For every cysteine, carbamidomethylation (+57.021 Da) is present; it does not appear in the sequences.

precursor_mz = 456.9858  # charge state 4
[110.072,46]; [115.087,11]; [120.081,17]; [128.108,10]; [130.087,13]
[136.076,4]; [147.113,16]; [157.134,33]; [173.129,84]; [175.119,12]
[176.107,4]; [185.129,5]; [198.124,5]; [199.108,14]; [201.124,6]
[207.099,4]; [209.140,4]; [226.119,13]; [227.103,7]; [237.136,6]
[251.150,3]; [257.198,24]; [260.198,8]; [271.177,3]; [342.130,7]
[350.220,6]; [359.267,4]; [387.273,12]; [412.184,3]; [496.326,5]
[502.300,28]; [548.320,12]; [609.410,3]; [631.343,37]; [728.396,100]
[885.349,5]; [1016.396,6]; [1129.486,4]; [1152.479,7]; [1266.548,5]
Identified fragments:
ion	m/z
Imm-H	110.07
y1-NH3	130.09
y1	147.11
a2	173.13
b2	201.12
y2	260.20
internal LHV	350.22
y3	359.27
internal PQAD	412.18
y4	496.33
y5	609.41
Candidates, best first:
- SIPQADKDDDMLHVIK: highly likely, 90%
Mods: none; Formula: C78H129N21O27S; Calculated mass: 1823.9087 Da; Error: +2.9 ppm; Intensity explained: 33%; Cleavages seen: 6 of 15; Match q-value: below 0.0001; Observed mass: 1823.914 Da; Residues whose order the peaks leave open: S1-I2, P3-M11

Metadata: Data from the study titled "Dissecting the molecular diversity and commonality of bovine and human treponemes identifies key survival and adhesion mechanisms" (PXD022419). Recorded for this sample: material: cell pellet. Digestion protease: trypsin. MS used: Q Exactive.